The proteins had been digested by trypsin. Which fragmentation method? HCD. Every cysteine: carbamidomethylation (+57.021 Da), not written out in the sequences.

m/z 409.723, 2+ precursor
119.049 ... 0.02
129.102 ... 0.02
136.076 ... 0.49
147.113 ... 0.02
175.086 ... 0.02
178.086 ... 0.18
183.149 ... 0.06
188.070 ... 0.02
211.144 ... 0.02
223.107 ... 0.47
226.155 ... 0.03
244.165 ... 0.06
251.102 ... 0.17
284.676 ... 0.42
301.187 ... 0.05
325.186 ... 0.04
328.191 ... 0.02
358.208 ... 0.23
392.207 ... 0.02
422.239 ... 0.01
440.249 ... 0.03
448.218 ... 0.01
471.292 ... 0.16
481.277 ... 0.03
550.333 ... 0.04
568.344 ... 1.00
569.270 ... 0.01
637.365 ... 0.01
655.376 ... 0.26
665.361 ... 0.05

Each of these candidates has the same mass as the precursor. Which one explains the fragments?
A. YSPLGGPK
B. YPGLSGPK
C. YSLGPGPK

Selected: A, YSPLGGPK. Matched b and y ions stand at 10 for A, 5 for B and 8 for C.

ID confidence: near certain
Ions assigned:
- 129.102: y1-H2O
- 136.076: immonium Y
- 147.113: y1
- 183.149: int. PL-CO
- 211.144: int. PL
- 223.107: a2
- 226.155: y2-H2O
- 244.165: y2
- 251.102: b2
- 284.676: y6++
- 301.187: y3
- 325.186: int. PLGG
- 328.191: y7++
- 358.208: y4
- 422.239: int. PLGGP
- 471.292: y5
- 568.344: y6
- 637.365: y7-H2O
- 655.376: y7